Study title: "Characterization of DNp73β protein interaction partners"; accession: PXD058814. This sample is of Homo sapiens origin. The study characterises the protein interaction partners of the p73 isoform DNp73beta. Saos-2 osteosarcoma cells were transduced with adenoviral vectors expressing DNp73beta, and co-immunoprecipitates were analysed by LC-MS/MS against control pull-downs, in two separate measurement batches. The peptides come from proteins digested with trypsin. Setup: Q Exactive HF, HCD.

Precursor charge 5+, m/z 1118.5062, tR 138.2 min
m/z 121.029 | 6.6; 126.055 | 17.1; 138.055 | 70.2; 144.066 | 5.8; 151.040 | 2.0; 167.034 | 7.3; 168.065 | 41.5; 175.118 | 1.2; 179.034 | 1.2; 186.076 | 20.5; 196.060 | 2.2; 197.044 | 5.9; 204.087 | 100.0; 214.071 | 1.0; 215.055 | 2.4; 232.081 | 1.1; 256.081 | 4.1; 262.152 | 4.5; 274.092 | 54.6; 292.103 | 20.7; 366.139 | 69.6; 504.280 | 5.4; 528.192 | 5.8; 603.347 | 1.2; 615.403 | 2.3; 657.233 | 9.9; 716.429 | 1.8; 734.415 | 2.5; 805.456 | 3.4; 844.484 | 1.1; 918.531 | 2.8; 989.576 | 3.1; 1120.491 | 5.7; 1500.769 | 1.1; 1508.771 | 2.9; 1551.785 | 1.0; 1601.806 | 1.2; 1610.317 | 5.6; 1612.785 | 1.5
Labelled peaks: 138.055 HexNAc fragment | 144.066 HexNAc fragment | 168.065 HexNAc-2H2O | 175.118 y1 | 186.076 HexNAc-H2O | 204.087 HexNAc | 262.152 y2 | 274.092 NeuAc-H2O | 292.103 NeuAc | 366.139 HexHexNAc | 504.280 y4 | 528.192 Hex2HexNAc | 603.347 y5 | 657.233 HexHexNAcNeuAc | 716.429 y6 | 734.415 b7 | 805.456 b8 | 844.484 y7 | 918.531 b9 | 989.576 b10 | 1508.771 Y0 2+ | 1610.317 Y1 2+
Proposed peptide: VVHAVEVALATFNAESN[Glycan:HexNAc5Hex6NeuAc2]GSYLQLVEISR selected as M+2
Estimated confidence: 90%
Mods: an N-glycan of composition HexNAc5Hex6NeuAc2 on N17
Calculated mass: 5585.4712 Da
Protein match: Alpha-2-HS-glycoprotein (AHSG, P12763)
Organism: Bos taurus
Observed mass: 5587.495 Da (M+2 peak)